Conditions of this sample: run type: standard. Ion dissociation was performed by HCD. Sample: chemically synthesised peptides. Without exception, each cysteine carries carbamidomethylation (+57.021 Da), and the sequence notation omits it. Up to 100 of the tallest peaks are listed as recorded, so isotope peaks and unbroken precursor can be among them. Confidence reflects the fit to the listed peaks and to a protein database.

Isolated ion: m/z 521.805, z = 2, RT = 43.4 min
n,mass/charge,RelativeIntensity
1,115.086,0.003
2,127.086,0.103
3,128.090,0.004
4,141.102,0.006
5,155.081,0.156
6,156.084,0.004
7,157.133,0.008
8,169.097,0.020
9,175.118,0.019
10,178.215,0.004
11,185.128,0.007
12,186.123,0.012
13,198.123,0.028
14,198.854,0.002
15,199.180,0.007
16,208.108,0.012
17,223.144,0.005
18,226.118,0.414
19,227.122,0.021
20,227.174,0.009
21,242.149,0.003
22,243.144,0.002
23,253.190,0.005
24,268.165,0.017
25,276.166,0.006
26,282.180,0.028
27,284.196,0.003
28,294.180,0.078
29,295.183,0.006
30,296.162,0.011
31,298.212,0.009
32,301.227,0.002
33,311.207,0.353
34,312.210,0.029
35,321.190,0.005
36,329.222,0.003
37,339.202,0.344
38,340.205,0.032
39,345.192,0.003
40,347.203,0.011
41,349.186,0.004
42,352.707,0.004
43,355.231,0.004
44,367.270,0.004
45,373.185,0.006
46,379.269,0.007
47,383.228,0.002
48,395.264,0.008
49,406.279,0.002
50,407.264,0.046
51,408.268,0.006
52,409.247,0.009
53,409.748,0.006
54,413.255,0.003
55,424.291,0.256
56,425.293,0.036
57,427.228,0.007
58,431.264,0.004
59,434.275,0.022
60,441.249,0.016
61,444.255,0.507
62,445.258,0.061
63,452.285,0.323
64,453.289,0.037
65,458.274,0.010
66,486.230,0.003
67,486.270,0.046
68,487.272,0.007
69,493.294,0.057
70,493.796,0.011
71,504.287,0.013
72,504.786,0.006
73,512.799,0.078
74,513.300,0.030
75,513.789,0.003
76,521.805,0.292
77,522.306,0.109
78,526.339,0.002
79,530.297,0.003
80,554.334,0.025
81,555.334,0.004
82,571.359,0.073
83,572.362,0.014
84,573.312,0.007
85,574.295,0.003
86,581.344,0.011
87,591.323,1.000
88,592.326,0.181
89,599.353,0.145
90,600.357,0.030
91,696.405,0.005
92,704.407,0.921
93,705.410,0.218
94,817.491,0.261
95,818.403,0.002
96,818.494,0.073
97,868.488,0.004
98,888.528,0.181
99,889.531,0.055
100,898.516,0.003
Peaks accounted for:
591.32: y5
704.41: y6
444.26: y4
226.12: b3
311.21: a4
339.20: b4
452.29: b5
521.81: precursor^2+
817.49: y7
424.29: a5
705.41: y6 13C
592.33: y5 13C
888.53: y8
155.08: b2
599.35: b6
522.31: precursor^2+ 13C
127.09: a2
512.80: precursor-H2O^2+
818.49: y7 13C
571.36: a6
445.26: y4 13C
493.29: y9^2+
889.53: y8 13C
453.29: b5 13C
425.29: a5 13C
340.21: b4 13C
600.36: b6 13C
513.30: precursor-H2O^2+ 13C
312.21: a4 13C
282.18: internal PAL
198.12: a3
434.28: b5-H2O
227.12: b3 13C
169.10: internal PA
175.12: y1
572.36: a6 13C
208.11: b3-H2O
347.20: y3
296.16: y5^2+
493.80: y9^2+ 13C
581.34: b6-H2O
409.25: y7^2+
298.21: internal ALL
227.17: internal LL
395.26: internal PALL
157.13: internal AL-CO
199.18: internal LL-CO
185.13: internal AL
573.31: y5-H2O
427.23: y4-NH3
141.10: internal PA-CO
276.17: y2
409.75: y7^2+ 13C
696.41: b7
321.19: b4-H2O
868.49: b9
352.71: y6^2+
128.09: a2 13C
156.08: b2 13C
574.30: y5-NH3
First choice: GPALLFPATR
ID confidence: firm, 99%
Modifications: none | Monoisotopic mass: 1041.5971 Da | Matched intensity: 95% | Bond coverage: 9 of 9 | Residues whose order the peaks leave open: none